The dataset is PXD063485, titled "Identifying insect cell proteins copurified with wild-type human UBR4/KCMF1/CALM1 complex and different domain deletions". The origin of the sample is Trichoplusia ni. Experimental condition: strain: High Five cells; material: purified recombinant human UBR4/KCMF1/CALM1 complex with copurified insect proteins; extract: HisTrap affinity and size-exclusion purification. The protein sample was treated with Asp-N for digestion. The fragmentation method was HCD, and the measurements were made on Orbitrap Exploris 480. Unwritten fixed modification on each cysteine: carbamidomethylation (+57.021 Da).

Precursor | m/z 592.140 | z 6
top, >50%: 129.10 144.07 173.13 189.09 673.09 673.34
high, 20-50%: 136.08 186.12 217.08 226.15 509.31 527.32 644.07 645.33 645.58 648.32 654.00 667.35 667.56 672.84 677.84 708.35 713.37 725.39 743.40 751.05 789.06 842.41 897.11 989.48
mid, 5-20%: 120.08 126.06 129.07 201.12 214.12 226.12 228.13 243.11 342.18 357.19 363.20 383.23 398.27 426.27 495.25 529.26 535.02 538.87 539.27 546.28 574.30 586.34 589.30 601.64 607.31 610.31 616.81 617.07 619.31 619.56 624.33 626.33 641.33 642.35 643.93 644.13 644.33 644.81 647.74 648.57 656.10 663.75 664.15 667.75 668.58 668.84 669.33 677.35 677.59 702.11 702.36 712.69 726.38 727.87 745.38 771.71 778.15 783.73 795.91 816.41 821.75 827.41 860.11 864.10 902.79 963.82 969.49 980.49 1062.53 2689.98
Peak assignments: y5 626.33; y6 713.37; y6^2+ 357.19; y7 842.41; y8 989.48; y8^2+ 495.25; y17^2+ 980.49; y17^3+ 654.00; y18^3+ 708.35; y19^3+ 751.05; y20^3+ 789.06; y22^3+ 860.11; y25^3+ 969.49; b2 217.08; b5 529.26; b6 642.35; b7 743.40; y2-H2O 214.12; b6-H2O 624.33; b7-H2O 725.39; b7-NH3 726.38; b7-H2O^2+ 363.20; a2 189.09; p-NH3^6+ 589.30; VQN internal 342.18; PKSI internal 426.27; PKSIT internal 527.32; imm(F) 120.08; imm(Y) 136.08
Possible sequences:
#1 DTPKSITVQNVNKYGNNSRKSQVFESTRHNV, 0.90
PTMs: none; Molecular formula: C150H243N49O51; Matched intensity: 34%; Cleavages seen: 13 of 30; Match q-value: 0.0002; Protein match: Ankyrin repeat domain-containing protein 17 isoform X1 (LOC113496677, A0A7E5VUF2); Taxon: Trichoplusia ni; Observed mass: 3546.796 Da; Order not fixed by the main ion series: D1-T2, P3-S5, V8-Q9, N10-V11, G15-V23, T27-V31